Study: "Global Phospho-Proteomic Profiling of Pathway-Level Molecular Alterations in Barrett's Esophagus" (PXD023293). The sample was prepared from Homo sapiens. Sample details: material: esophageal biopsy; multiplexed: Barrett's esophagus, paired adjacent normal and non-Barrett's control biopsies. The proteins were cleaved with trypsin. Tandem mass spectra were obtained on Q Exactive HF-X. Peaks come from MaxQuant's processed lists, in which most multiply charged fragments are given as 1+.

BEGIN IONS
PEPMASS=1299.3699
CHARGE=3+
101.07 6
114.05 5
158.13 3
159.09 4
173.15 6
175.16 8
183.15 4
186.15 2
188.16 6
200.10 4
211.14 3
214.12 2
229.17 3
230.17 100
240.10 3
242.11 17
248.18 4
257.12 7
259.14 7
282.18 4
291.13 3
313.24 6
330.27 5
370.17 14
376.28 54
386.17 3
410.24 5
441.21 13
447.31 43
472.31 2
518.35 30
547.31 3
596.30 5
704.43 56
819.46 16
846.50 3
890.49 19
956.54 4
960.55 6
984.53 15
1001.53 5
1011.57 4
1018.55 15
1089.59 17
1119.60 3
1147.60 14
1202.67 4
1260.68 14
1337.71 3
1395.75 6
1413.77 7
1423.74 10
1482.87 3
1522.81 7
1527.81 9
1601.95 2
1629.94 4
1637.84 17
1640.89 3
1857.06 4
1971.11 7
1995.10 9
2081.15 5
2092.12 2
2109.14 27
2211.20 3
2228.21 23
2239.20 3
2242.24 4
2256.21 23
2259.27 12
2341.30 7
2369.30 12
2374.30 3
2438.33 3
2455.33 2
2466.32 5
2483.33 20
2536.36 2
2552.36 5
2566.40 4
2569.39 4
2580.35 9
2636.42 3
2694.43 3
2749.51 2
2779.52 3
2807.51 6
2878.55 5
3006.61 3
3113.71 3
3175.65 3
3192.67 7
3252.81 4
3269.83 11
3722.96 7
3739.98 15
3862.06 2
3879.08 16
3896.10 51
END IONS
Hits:
1. (ac)-AQQAADK(tmt)YLYVDK(tmt)NFINNPLAQADWAAK(tmt)	0.99
Monoisotopic mass: 3895.0877 Da | Mass error: +0.0 ppm | From protein: Myosin-9 (MYH9, P35579) | Location: 2-29 | Species: Homo sapiens | Order taken from the database: A5-D6, N18-P19
What each peak is: y1 at 376.28 | y2 at 447.31 | y3 at 518.35 | y4 at 704.43 | y5 at 819.46 | y6 at 890.49 | y7 at 1018.55 | y8 at 1089.59 | y9 at 1202.67 | y11 at 1413.77 | y12 at 1527.81 | y13 at 1640.89 | y16 at 2259.27 | y17 at 2374.30 | y19 at 2636.42 | y20 at 2749.51 | y22 at 3269.83 | b1 at 114.05 | b2 at 242.11 | b3 at 370.17 | b4 at 441.21 | b7 at 984.53 | b8 at 1147.60 | b9 at 1260.68 | b10 at 1423.74 | b11 at 1522.81 | b12 at 1637.84 | b13 at 1995.10 | b14 at 2109.14 | b15 at 2256.21 | b16 at 2369.30 | b17 at 2483.33 | b19 at 2694.43 | b20 at 2807.51 | b21 at 2878.55 | b22 at 3006.61 | b24 at 3192.67 | y7-NH3 at 1001.53 | y16-NH3 at 2242.24 | y18-H2O at 2455.33 | y22-NH3 at 3252.81 | b14-NH3 at 2092.12 | b15-NH3 at 2239.20 | b15-H2O^2 at 1119.60 | b17-NH3 at 2466.32 | b18-NH3 at 2580.35 | b24-NH3 at 3175.65 | a2 at 214.12 | a7 at 956.54 | a10 at 1395.75 | a14 at 2081.15 | a15 at 2228.21 | a16 at 2341.30 | a20 at 2779.52 | p at 3896.10 | internal PL-CO at 183.15 | internal QA at 200.10 | internal PL at 211.14 | internal QQ at 257.12 | internal PLA at 282.18 | internal QAAD at 386.17 | internal PLAQ at 410.24 | internal K(tmt)N at 472.31 | internal PLAQAD at 596.30 | immonium Q at 101.07 | immonium W at 159.09 | intact tag at 230.17